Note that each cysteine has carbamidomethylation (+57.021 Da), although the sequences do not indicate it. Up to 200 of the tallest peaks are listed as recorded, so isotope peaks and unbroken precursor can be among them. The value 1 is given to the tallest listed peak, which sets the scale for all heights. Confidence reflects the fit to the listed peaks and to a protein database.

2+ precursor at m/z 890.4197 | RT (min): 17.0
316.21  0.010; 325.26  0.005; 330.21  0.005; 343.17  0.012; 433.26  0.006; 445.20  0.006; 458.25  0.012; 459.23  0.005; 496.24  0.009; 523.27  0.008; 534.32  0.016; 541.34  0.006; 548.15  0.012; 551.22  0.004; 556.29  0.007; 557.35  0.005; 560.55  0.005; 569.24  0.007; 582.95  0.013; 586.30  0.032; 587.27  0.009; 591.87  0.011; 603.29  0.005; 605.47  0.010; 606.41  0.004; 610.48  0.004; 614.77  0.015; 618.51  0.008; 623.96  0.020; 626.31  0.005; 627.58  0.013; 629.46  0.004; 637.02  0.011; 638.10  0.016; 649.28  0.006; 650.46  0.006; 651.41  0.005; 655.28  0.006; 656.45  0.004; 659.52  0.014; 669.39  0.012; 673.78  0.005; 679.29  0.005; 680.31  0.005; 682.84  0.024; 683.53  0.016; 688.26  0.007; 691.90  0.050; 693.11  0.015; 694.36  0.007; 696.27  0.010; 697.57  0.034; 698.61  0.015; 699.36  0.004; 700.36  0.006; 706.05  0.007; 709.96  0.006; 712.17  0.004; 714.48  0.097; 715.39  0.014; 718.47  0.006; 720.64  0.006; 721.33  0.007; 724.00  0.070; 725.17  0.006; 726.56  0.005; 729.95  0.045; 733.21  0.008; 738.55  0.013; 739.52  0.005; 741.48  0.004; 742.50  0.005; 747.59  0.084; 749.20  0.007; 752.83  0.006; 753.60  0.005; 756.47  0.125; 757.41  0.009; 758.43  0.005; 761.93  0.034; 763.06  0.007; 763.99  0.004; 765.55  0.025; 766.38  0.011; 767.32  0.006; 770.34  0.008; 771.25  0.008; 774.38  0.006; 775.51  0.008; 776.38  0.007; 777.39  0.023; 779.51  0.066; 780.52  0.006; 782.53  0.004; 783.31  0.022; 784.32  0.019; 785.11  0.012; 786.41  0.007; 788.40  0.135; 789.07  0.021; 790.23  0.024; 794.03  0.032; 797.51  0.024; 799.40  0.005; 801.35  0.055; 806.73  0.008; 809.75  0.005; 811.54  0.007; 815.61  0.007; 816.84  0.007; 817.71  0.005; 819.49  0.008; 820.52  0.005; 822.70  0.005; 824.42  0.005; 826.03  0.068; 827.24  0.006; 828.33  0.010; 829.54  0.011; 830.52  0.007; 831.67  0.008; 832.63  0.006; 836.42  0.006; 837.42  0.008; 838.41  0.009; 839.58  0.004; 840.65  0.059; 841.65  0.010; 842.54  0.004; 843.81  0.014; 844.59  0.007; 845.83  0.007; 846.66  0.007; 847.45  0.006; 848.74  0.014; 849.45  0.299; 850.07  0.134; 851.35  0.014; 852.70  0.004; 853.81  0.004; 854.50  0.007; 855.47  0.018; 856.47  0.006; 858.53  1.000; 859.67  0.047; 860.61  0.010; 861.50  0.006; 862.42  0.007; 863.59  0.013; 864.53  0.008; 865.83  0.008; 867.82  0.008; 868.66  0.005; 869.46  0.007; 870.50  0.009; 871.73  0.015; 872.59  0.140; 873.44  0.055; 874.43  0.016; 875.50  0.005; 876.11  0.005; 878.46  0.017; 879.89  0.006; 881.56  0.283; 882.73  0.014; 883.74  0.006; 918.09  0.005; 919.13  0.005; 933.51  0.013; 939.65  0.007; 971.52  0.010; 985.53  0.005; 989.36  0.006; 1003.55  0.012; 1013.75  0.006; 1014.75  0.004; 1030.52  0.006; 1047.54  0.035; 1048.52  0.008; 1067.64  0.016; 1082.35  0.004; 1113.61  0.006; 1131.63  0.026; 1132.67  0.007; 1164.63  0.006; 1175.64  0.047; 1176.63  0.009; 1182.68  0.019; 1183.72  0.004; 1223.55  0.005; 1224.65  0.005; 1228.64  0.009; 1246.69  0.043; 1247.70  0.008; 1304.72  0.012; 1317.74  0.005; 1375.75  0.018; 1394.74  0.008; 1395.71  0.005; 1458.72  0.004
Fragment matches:
y6+: 777.39
y8+: 1047.54
y9+: 1175.64
y12++: 761.93
y13++: 826.03
b9+: 1131.63
b10+: 1246.69
b10++: 623.96
b12++: 724.00
b13++: 788.40
p-H2O++: 881.56
y8+ M+1: 1048.52
b9+ M+1: 1132.67
y9+ M+1: 1176.63
b10+ M+1: 1247.70
Sequence: EKM(ox)AEKNRKDAEEW, 0.99
Modifications: oxidation on M3 | Monoisotopic mass: 1778.8257 Da | Bonds covered: 9 of 13 | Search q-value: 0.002 | From protein: Keratin, type I cytoskeletal 14 (KRT14, P02533) | Taxon: Homo sapiens | Observed mass: 1778.825 Da | Residues the ladder does not order: M3-E5, N7-R8, A11-E12

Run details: Organism: Homo sapiens. Experimental condition: method: Orbitrap Fusion Lumos, chymotrypsin digest, CID. Digestion of the proteins employed chymotrypsin. How were the ions fragmented? By CID. The fragment scans are low resolution (about ±0.5 m/z).